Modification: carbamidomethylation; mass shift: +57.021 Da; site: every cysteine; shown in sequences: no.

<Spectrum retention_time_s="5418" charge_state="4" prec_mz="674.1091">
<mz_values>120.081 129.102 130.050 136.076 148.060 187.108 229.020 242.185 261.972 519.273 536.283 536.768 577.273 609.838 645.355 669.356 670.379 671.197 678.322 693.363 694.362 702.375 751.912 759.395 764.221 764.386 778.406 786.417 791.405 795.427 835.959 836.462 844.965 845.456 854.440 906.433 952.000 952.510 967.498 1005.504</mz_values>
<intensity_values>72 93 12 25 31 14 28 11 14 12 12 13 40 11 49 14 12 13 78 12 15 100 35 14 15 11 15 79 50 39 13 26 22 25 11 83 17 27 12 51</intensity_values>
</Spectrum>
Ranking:
#1 KLTGM[Oxidation]AFRVPTANVSVVDLTCRLE, 0.99
Modifications: oxidation on M5
Protein match: Glyceraldehyde-3-phosphate dehydrogenase (GAPDH, P04406)
Position in protein: 227-250
Precursor neutral mass: 2692.407 Da
Annotated peaks: 702.375 b13++; 906.433 y7; 786.417 b15-H2O++; 678.322 y5; 120.081 F immonium; 1005.504 y8; 791.405 y6; 645.355 b12++; 577.273 y4; 795.427 b15++; 751.912 b14++; 148.060 y1; 952.510 b18++ M+1; 844.965 b16++; 952.000 b18++; 187.108 int. VS; 835.959 b16-H2O++; 130.050 y1-H2O; 693.363 b13-H2O++; 609.838 b11++; 242.185 b2

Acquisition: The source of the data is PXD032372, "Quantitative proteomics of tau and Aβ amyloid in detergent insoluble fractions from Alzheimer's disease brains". Species sampled: Homo sapiens. Recorded for this sample: material: frontal cortex; clinical group: Alzheimer's disease. Proteins were subjected to digestion with Lys-N. MS2 spectra: HCD, acquired on Orbitrap Eclipse.